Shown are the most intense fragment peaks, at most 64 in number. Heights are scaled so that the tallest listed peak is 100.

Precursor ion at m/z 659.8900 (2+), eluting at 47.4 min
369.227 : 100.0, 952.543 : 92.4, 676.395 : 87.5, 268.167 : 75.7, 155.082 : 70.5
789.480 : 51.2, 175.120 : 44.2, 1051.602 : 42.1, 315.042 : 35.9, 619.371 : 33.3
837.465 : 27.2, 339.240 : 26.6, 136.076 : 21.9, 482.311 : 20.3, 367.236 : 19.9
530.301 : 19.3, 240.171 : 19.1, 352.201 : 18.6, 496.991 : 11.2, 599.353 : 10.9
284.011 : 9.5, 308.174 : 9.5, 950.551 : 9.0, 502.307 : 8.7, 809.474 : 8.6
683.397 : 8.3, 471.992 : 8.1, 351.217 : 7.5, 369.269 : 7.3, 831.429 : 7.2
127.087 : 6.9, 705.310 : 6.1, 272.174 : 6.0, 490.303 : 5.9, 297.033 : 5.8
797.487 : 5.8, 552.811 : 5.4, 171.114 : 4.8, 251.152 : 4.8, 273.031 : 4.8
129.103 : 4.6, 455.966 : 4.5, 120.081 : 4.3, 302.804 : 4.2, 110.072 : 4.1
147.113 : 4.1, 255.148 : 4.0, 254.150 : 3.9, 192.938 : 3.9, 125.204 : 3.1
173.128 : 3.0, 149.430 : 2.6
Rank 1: PGIVYLGHIPPR - high
Modifications: none; Chemical formula: C63H99N17O14; Calculated mass: 1317.7557 Da; Precursor error: +7.4 ppm; Share of listed intensity explained: 83%; Protein match: Activator of basal transcription 1 (ABT1, Q9ULW3); Residues: 45-56; Neutral mass: 1317.765 Da; Residues the ladder does not order: P1-G2
Peak identities: 110.072 -> imm H | 127.087 -> a(2) | 136.076 -> imm Y | 155.082 -> b(2) | 171.114 -> internal-GI | 175.120 -> y(1) | 240.171 -> a(3) | 251.152 -> internal-HI | 255.148 -> y(2)-NH3 | 268.167 -> b(3) | 272.174 -> y(2) | 308.174 -> internal-LGH | 339.240 -> a(4) | 351.217 -> y(3)-H2O | 352.201 -> y(3)-NH3 | 367.236 -> b(4) | 369.227 -> y(3) | 482.311 -> y(4) | 502.307 -> a(5) | 530.301 -> b(5) | 619.371 -> y(5) | 676.395 -> y(6) | 789.480 -> y(7) | 809.474 -> a(8) | 837.465 -> b(8) | 950.551 -> b(9) | 952.543 -> y(8) | 1051.602 -> y(9)

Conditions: The sample originates from Homo sapiens. Method used for fragmentation: HCD.